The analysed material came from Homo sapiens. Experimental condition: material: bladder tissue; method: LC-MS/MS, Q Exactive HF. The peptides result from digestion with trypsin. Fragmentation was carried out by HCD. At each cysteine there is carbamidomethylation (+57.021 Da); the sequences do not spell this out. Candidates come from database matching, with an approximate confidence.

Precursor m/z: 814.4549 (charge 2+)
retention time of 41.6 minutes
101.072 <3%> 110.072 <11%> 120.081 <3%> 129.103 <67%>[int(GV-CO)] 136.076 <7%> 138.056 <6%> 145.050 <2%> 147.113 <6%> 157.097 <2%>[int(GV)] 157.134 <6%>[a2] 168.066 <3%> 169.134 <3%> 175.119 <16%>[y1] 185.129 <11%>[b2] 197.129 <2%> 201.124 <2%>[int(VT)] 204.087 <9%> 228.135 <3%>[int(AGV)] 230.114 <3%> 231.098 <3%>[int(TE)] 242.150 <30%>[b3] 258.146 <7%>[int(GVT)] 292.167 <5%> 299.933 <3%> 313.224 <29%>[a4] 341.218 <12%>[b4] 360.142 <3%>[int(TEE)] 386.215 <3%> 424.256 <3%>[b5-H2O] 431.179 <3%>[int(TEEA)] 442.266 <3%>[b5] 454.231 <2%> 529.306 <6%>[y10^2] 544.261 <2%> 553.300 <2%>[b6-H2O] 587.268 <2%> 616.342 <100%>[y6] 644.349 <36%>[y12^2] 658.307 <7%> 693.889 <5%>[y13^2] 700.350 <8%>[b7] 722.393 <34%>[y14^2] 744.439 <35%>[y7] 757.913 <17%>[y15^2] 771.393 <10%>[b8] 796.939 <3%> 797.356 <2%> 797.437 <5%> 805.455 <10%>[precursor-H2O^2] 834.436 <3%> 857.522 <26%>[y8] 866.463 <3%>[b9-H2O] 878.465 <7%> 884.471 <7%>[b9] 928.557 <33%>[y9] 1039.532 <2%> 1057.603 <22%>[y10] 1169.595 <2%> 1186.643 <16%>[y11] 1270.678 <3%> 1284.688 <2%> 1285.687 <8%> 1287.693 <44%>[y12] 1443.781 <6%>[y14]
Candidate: LAGVTEEALKPTAATR
Est. probability: 99%
Molecular formula: C70H122N20O24
Monoisotopic mass: 1626.8941 Da
Precursor mass error: +0.7 ppm
Share of listed intensity explained: 84%
Bond coverage: 11 of 15
Protein match: Leukocyte receptor cluster member 9 (LENG9, Q96B70)
Location: 256-271
Protein's organism: Homo sapiens
Order not fixed by the main ion series: P11-T15